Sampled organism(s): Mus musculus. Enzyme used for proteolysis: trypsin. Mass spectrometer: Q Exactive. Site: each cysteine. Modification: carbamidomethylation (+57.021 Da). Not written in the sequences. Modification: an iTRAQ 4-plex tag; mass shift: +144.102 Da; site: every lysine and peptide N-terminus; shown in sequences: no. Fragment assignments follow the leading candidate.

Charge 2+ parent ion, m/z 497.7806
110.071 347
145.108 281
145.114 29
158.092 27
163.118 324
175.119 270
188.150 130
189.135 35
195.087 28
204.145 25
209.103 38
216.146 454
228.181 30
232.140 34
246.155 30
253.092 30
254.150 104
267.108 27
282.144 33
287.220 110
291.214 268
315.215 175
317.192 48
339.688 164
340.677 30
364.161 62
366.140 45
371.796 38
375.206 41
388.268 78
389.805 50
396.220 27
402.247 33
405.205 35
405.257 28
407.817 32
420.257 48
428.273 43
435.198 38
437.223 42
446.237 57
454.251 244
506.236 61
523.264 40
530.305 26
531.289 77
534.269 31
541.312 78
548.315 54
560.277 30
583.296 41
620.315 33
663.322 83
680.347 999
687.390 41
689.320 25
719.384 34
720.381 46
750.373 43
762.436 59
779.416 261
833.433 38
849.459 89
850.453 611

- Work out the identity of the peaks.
  - 175.119: y1+
- 246.155: y2+
- 317.192: y3+
- 454.251: y4+
- 583.296: y5+
- 680.347: y6+
- 340.677: y6++
- 779.416: y7+
- 216.146: b1+
- 315.215: b2+
- 541.312: b4+
- 339.688: b5++
- 375.206: b6++
- 158.092: y1-NH3+
- 437.223: y4-NH3+
- 663.322: y6-NH3+
- 188.150: a1+
- 287.220: a2+
- 209.103: HA internal
- 267.108: EH internal
- 364.161: PEH internal
- 435.198: PEHA internal
- 506.236: PEHAA internal
- 110.071: imm. H
- 145.108: cleaved tag

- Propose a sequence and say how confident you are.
  AVPEHAAR (0.99)

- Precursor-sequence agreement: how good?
  Theoretical m/z = 497.7812, thus error = -1.1 ppm.

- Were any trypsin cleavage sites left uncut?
  No.

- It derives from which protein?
  Dynactin subunit 3 (Dctn3, Q9Z0Y1), residues 118 to 125.